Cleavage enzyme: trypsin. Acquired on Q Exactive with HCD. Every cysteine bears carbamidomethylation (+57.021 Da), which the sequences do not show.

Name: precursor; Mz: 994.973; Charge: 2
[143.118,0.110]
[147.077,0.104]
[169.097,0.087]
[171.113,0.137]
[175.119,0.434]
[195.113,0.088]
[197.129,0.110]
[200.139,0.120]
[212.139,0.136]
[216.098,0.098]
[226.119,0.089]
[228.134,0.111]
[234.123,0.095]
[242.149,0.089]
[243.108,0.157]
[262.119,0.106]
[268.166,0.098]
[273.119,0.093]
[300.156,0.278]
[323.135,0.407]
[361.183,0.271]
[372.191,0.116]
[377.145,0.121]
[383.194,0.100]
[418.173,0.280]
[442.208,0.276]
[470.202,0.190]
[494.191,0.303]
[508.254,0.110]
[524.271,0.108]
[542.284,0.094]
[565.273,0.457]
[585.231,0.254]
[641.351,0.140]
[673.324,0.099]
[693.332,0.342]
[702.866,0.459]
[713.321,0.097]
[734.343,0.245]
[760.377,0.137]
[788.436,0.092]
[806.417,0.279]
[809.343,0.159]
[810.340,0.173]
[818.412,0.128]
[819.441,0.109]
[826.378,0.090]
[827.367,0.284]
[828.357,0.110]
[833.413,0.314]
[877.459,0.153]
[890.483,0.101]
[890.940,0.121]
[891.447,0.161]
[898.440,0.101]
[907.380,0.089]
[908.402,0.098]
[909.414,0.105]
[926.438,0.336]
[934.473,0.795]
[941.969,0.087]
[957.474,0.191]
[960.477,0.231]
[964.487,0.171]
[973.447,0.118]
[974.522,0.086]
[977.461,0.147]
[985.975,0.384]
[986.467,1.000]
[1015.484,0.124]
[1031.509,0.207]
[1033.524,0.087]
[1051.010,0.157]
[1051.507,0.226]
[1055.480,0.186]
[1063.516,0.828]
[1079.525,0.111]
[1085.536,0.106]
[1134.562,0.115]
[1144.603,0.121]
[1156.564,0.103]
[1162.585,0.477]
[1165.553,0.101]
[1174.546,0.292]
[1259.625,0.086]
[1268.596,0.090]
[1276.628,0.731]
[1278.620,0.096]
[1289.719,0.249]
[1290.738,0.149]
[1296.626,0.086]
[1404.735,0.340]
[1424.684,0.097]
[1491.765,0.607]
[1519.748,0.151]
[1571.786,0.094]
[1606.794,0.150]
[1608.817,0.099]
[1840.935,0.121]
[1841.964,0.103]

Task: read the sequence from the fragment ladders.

The neutral mass of the precursor (m/z 994.973, 2+) is 1987.931 Da.

Take water plus a proton (19.018) as the start and read the y series from the C-terminus:
y1 175.119: +156.101 = R
y? 361.183: +186.064 = a gap, perhaps W, or A + D, or E + G
y? 508.254: +147.071 = F
y? 565.273: +57.019 = G
y? 693.332: +128.059 = Q
y? 806.417: +113.085 = L/I
y? 877.459: +71.042 = A
y? 934.473: +57.014 = G
y? 1063.516: +129.043 = E
y? 1162.585: +99.069 = V
y? 1276.628: +114.043 = N
y? 1404.735: +128.107 = K
y? 1519.748: +115.013 = D
Beyond the last y ion, up to the whole peptide (MH+): 469.19 = an unassigned stretch

b series, N-terminal residue first, counted from a proton (1.007):
b? 323.135: +322.128 = an unassigned stretch
b? 470.202: +147.067 = F
b? 585.231: +115.029 = D
b? 713.321: +128.090 = K
b? 827.367: +114.046 = N
b? 926.438: +99.071 = V
b? 1055.480: +129.042 = E
b? 1296.626: +241.146 = a gap, perhaps L/I + Q
b? 1424.684: +128.058 = Q

Combined: <gap 322.128>FDKNVEGALQGF<gap 186.064>R. These steps give only the mass of each gap. Any L could be I.

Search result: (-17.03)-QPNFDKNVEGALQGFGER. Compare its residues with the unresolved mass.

(-17.03)-QPN weighs 322.128, for the gap of 322.128.
GE weighs 186.064, for the gap of 186.064.
Peptide mass: 1987.939 Da (calculated).

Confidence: strong
Fragment matches: 175.119 y1 | 234.123 internal NF-CO | 242.149 internal LQ | 262.119 internal NF | 323.135 b3 | 361.183 y3 | 377.145 internal NFD | 442.208 a4 | 470.202 b4 | 508.254 y4 | 565.273 y5 | 585.231 b5 | 693.332 y6 | 702.866 y13²⁺ | 713.321 b6 | 760.377 y14²⁺ | 806.417 y7 | 810.340 b7-NH3 | 827.367 b7 | 877.459 y8 | 890.940 y16²⁺ | 891.447 y16²⁺+i | 898.440 a8 | 909.414 b8-NH3 | 926.438 b8 | 934.473 y9 | 985.975 prec-H2O²⁺ | 986.467 prec-NH3²⁺ | 1055.480 b9 | 1063.516 y10 | 1162.585 y11 | 1276.628 y12 | 1278.620 b12-H2O | 1296.626 b12 | 1404.735 y13 | 1424.684 b13 | 1519.748 y14